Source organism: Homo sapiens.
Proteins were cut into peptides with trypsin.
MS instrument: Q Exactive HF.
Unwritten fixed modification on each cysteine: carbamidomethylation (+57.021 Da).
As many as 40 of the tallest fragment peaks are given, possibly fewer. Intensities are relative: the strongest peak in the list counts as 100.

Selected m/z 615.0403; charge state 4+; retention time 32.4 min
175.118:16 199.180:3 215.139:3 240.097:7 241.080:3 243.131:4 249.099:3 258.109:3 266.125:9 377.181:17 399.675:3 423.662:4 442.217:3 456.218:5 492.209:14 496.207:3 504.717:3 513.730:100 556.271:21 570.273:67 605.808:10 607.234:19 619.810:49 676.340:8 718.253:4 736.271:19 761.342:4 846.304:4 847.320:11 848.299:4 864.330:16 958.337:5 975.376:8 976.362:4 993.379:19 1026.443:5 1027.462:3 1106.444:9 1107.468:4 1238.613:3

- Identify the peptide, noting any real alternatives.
  HQHGSHGGLDIVIIEQEDDSDR [firm, 99%]

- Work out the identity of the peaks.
  175.118 y1
240.097 internal EQ-H2O
249.099 b2-NH3
258.109 internal EQ
266.125 b2
377.181 y3
399.675 b8^2
423.662 y7-H2O^2
456.218 b9^2
492.209 y4
504.717 b10-H2O^2
513.730 b10^2
570.273 b11^2
607.234 y5
619.810 b12^2
676.340 b13^2
718.253 y6-H2O
736.271 y6
847.320 y7-NH3
864.330 y7
975.376 y8-H2O
976.362 y8-NH3
993.379 y8
1026.443 b10
1106.444 y9
1238.613 b12

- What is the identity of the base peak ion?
  m/z 513.730 corresponds to b10^2, i.e. the first 10 residues (HQHGSHGGLD), charge 2+.

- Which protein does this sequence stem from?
  Semenogelin-1 (SEMG1, P04279), residues 426 to 447.

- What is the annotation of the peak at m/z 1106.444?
  m/z 1106.444 is labelled y9, which refers to the last 9 residues (IEQEDDSDR), charge 1+.

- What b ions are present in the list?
  b2, b8, b9, b10, b11, b12 and b13.